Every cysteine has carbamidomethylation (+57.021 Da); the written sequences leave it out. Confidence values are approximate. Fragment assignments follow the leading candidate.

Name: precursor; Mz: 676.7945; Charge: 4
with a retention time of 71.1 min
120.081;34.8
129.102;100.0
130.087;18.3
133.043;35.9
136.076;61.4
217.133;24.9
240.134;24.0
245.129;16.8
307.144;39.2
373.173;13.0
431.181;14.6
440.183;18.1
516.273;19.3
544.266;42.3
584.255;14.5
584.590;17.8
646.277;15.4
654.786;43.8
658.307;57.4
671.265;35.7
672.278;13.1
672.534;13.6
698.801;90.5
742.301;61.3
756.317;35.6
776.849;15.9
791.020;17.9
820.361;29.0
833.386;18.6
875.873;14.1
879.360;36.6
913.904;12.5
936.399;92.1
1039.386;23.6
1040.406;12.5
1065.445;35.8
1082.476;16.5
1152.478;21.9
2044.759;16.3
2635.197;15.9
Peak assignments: 120.081 = immonium F, 129.102 = y1-H2O, 130.087 = y1-NH3, 133.043 = immonium C(cam), 136.076 = immonium Y, 217.133 = int. PF-CO, 245.129 = int. PF, 307.144 = y2, 373.173 = int. DEK, 431.181 = b3, 440.183 = y7++, 516.273 = a4, 544.266 = b4, 646.277 = b10-NH3++, 654.786 = b10++, 658.307 = b5, 671.265 = y5, 672.534 = precursor-NH3++++, 698.801 = y11++, 742.301 = y6, 756.317 = y12++, 776.849 = b12++, 820.361 = y13++, 833.386 = b13++, 875.873 = y14-H2O++, 879.360 = y7, 936.399 = b7, 1039.386 = y8, 1065.445 = b8, 1152.478 = y9
Suggested sequence: (carb)-CRAINYDEKDPFLCHACGFCK, probability 80%
Observed mass: 2703.149 Da

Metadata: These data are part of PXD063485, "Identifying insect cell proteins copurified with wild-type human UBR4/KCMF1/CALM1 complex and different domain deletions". Taxonomy: Trichoplusia ni. Recorded for this sample: strain: High Five cells; material: purified recombinant human UBR4/KCMF1/CALM1 complex with copurified insect proteins; extract: HisTrap affinity and size-exclusion purification. Cleavage enzyme: trypsin. Instrument: Orbitrap Exploris 480, HCD.